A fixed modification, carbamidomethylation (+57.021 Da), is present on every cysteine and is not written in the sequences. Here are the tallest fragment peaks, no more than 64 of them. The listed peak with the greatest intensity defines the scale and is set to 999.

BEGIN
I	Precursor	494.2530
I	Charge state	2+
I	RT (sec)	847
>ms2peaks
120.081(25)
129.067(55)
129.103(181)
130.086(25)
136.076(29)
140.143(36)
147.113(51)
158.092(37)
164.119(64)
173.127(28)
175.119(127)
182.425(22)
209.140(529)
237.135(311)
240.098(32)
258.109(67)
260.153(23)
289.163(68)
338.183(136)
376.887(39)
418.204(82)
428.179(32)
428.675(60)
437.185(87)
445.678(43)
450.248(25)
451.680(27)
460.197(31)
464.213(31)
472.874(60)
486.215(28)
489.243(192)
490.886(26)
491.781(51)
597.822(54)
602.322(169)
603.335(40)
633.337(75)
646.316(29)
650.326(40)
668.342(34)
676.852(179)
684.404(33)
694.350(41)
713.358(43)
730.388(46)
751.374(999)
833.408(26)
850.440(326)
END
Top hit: HVGGVAEYR
Confidence: 0.90
Modifications: none
Chemical formula: C43H66N14O13
Share of listed intensity explained: 55%
Cleavages seen: 6 of 8
Neutral mass: 986.491 Da
Stretches of unproven order: G4-V5, A6-E7
Assigned peaks:
- 136.076: Y immonium
- 158.092: y1-NH3
- 175.119: y1
- 209.140: a2
- 237.135: b2
- 338.183: y2
- 450.248: b5
- 650.326: b7
- 694.350: y6
- 751.374: y7
- 833.408: y8-NH3
- 850.440: y8

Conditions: Digested with trypsin. MS instrument: LTQ Orbitrap Elite | fragmentation: HCD.